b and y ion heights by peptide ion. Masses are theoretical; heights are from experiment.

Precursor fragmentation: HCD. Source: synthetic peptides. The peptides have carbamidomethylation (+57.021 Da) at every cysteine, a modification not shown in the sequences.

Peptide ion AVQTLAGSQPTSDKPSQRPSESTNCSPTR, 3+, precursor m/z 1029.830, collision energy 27
171.113 6 b2
299.171 14 b3
400.219 23 b4
513.303 12 b5
584.340 16 b6
641.362 5 b7
728.394 7 b8
835.373 13 y7
852.392 18 y15^2
856.452 9 b9
916.439 45 y16^2
926.979 5 b18^2
1017.469 4 y18^2
1067.993 6 y19^2
1116.519 89 y20^2
1180.548 17 y21^2
1224.064 24 y22^2
1235.532 6 y11
1252.575 100 y23^2
1256.612 4 b13
1288.094 94 y24^2
1344.636 17 y25^2
1459.189 5 y27^2

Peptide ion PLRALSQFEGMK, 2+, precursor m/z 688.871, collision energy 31
147.113 88 y1
211.144 9 b2
278.153 31 y2
335.175 100 y3
367.245 19 b3
370.176 2 y6^2
383.732 12 b7^2
438.282 5 b4
457.266 11 b8^2
464.217 25 y4
521.788 13 b9^2
550.298 43 b10^2
583.803 7 y10^2
611.286 18 y5
615.819 3 b11^2
638.398 11 b6
640.345 8 y11^2
739.344 3 y6
766.457 41 b7
826.376 13 y7
913.525 22 b8
939.460 5 y8
1010.498 11 y9
1042.568 49 b9
1099.589 55 b10
1166.599 2 y10
1230.630 30 b11
1279.683 2 y11

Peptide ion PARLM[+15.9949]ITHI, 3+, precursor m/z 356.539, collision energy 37
132.102 50 y1
163.103 12 b3^2
169.097 14 b2
219.645 12 b4^2
269.161 100 y2
293.163 63 b5^2
325.198 42 b3
370.208 17 y3
438.282 21 b4
585.318 51 b5
698.402 6 b6
799.449 6 b7

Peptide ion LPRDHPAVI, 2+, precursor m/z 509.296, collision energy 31
132.102 5 y1
231.170 10 y2
310.169 14 b5^2
358.696 36 b6^2
394.214 100 b7^2
399.260 10 y4
443.748 33 b8^2
452.754 5 y8^2
482.272 11 b4
619.331 98 b5
787.421 15 b7
886.489 4 b8
904.500 6 y8

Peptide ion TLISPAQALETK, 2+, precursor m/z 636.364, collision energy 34
147.113 2 y1
215.139 100 b2
248.160 11 y2
328.223 13 b3
345.195 1 y6^2
377.203 5 y3
415.255 6 b4
429.240 39 y8^2
472.756 8 y9^2
490.287 11 y4
561.324 16 y5
689.383 12 y6
760.420 12 y7
782.441 1 b8
857.473 72 y8
944.505 66 y9
1057.589 36 y10
1170.673 1 y11

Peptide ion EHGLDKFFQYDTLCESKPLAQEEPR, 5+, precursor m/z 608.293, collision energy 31
175.119 17 y1
219.111 2 b4^2
267.109 38 b2
272.172 100 y2
324.130 6 b3
329.661 4 y5^2
401.214 31 y3
414.206 3 b7^2
437.214 4 b4
470.248 20 y8^2
481.901 20 y12^3
487.740 4 b8^2
494.561 6 b12^3
530.257 73 y4
532.256 4 b13^3
534.296 9 y9^2
551.769 12 b9^2
577.812 20 y10^2
642.333 29 y11^2
658.315 31 y5
680.336 5 b6
690.815 31 b11^2
722.348 98 y12^2
729.353 15 y6
741.338 45 b12^2
778.891 5 y13^2
797.880 8 b13^2
827.405 5 b7
842.437 7 y7
939.489 70 y8
974.473 8 b8
985.933 5 b16^2
1102.532 12 b9

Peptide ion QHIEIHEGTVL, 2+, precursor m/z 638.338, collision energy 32
132.102 53 y1
231.170 79 y2
266.125 99 b2
379.209 55 b3
472.733 18 b8^2
508.251 18 b4
518.282 15 y5
523.257 48 b9^2
572.791 23 b10^2
574.309 56 y10^2
655.341 100 y6
758.394 19 b6
768.425 50 y7
897.468 90 y8